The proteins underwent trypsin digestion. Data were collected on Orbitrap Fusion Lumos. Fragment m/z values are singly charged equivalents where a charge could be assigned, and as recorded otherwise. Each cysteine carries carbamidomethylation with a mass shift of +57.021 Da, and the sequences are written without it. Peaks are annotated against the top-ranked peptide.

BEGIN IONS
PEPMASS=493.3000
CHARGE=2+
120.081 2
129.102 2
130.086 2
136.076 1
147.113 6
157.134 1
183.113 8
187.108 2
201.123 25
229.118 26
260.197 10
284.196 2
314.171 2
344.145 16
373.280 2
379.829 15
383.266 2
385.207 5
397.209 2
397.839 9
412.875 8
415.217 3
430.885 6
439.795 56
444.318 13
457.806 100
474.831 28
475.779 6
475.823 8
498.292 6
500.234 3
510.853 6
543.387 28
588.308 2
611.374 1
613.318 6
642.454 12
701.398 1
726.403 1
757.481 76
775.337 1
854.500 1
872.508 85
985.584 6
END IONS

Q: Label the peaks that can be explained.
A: y1 +K at 147.113; y2 +I at 260.197; y3 +L at 373.280; y4 +A at 444.318; y5 +V at 543.387; y6 +V at 642.454; y7 +D at 757.481; y8 +D at 872.508; b2 +LD at 229.118; b3 +D at 344.145; b6 +VVA at 613.318; b7 +L at 726.403; y1-H2O at 129.102; y1-NH3 at 130.086; y8-H2O at 854.500; a2 at 201.123; int(VAL) at 284.196; int(DVV) at 314.171; int(VVAL) at 383.266; int(DVVA) at 385.207

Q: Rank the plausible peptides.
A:
  LDDVVALIK - 99%

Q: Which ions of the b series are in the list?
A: b2, b3, b6 and b7.

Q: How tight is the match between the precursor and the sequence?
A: The theoretical value, m/z 493.3001, yields a relative error of -0.1 ppm.